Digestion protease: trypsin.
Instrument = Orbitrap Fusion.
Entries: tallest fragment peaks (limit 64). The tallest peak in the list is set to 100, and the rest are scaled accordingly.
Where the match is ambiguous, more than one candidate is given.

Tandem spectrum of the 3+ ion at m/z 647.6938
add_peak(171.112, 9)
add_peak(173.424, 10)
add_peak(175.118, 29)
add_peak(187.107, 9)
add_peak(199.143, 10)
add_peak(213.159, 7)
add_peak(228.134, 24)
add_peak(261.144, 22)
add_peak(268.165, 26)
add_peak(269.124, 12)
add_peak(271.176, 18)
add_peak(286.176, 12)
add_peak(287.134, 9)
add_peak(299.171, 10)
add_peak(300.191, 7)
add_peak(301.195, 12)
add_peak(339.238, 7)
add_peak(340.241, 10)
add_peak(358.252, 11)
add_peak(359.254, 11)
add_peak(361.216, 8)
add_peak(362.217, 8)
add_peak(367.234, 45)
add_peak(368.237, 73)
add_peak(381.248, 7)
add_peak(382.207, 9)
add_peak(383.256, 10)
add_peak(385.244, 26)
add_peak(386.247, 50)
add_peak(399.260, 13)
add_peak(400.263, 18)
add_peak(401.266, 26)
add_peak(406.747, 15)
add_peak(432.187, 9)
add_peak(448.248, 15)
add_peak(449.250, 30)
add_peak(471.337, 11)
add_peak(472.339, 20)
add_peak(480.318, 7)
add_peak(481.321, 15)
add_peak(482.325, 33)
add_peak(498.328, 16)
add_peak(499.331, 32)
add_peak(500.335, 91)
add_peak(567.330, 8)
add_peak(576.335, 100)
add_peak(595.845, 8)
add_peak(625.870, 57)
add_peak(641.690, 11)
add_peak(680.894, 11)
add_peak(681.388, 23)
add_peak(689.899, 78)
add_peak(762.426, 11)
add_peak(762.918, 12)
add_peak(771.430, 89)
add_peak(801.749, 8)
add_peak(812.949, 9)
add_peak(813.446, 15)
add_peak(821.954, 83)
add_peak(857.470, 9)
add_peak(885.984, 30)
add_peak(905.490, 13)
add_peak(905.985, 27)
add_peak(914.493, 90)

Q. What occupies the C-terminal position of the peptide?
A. Arginine, i.e. R.

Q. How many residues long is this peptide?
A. Peptide length = 17 residues.

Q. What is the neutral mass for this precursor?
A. The neutral mass is 1940.060 Da, from (m/z − 1.00728) × 3.

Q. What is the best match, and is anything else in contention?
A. IGGATYQVPIEVRPERR, 0.99

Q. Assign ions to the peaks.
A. y9^2+ = 576.335 | y16^2+ = 914.493 | y12^2+ = 771.430 | y13^2+ = 821.954 | y11^2+ = 689.899 | y10^2+ = 625.870 | y15^2+ = 885.984 | y1 = 175.118 | y16-17^2+ = 905.985 | b3 = 228.134 | y11-17^2+ = 681.388 | a4 = 271.176 | y13-17^2+ = 813.446 | y6^2+ = 406.747 | y16-18^2+ = 905.490 | y12-17^2+ = 762.918 | precursor-18^3+ = 641.690 | y11-18^2+ = 680.894 | y12-18^2+ = 762.426 | b4 = 299.171 | b2 = 171.112 | y14^2+ = 857.470 | y13-18^2+ = 812.949 | b5-18 = 382.207 | int. GGAT = 287.134 | y9-18^2+ = 567.330

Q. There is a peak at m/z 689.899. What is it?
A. Ion y11^2+ is the peak at m/z 689.899: the last 11 residues (QVPIEVRPERR), charge 2+.

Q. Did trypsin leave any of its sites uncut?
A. Total missed: 1 (after R16).